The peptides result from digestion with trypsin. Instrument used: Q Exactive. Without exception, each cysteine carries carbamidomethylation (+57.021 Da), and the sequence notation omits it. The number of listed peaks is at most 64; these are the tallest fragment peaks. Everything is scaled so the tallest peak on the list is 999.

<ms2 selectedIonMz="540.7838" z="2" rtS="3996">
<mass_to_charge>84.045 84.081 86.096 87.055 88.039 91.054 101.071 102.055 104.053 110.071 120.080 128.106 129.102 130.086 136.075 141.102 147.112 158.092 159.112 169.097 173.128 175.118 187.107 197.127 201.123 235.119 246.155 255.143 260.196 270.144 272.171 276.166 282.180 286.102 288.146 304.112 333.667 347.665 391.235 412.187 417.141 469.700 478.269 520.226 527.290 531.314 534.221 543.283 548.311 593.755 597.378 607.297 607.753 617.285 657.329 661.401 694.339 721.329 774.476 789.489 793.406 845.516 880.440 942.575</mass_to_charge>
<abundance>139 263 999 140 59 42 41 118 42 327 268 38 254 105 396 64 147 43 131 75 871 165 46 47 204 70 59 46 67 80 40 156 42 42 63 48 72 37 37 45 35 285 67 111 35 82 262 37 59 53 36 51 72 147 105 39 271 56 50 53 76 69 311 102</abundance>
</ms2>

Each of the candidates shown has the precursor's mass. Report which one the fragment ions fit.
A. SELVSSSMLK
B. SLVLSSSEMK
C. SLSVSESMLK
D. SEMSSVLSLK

C, that is, SLSVSESMLK.

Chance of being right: 99%
Interpreted peaks:
147.11	y(1)
260.20	y(2)
391.24	y(3)
478.27	y(4)
694.34	y(6)
793.41	y(7)
880.44	y(8)
201.12	b(2)
129.10	y(1)-18
130.09	y(1)-17
270.14	b(3)-18
173.13	a(2)
286.10	internal SES-18
304.11	internal SES
84.05	imm. E-18
84.08	imm. K-17
86.10	imm. L/I
102.06	imm. E
104.05	imm. M